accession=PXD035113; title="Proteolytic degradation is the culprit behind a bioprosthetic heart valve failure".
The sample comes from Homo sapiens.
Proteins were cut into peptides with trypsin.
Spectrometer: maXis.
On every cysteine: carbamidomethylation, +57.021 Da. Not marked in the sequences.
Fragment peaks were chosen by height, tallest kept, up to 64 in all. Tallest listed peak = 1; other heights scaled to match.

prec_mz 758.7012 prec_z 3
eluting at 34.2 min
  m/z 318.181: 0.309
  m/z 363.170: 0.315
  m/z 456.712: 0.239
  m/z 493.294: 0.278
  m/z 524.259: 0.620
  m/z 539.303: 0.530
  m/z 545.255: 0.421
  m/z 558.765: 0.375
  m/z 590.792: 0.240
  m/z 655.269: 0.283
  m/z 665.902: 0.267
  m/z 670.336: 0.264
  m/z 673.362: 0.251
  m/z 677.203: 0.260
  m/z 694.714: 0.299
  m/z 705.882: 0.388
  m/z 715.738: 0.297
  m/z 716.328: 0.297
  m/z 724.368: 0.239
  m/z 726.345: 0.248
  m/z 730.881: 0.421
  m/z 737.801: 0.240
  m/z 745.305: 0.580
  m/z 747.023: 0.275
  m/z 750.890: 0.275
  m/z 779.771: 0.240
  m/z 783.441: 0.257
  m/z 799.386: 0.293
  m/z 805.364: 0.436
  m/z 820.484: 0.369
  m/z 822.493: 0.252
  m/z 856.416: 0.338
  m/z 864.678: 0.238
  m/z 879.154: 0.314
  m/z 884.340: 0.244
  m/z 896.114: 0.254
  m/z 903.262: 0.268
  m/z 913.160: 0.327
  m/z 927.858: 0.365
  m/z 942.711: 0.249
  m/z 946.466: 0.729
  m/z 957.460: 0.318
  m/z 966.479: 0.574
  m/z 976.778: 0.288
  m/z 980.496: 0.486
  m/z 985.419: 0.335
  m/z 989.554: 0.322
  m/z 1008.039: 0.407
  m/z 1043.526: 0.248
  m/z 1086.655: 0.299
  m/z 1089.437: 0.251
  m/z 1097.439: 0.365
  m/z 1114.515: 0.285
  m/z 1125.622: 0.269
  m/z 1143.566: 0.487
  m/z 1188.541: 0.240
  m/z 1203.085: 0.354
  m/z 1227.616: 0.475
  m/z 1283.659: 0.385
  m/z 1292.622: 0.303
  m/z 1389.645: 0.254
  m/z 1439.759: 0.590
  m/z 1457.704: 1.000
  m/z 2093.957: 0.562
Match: EWENNKEALLTFMEQVHR, probability 90%
Chemical formula: C100H152N28O31S; Calculated mass: 2273.0899 Da; Precursor error: -3.6 ppm; Intensity explained: 20%; Bonds covered: 5 of 17; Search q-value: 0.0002; Source protein: Adipocyte enhancer-binding protein 1 (AEBP1, Q8IUX7); Species: Homo sapiens; Order taken from the database: E1-L9, M13-E14, Q15-R18
Explained peaks:
539.303 y4
799.386 y6
946.466 y7
524.259 y8^2
1114.515 b9
1227.616 b10
1143.566 y9-NH3
1457.704 b12-H2O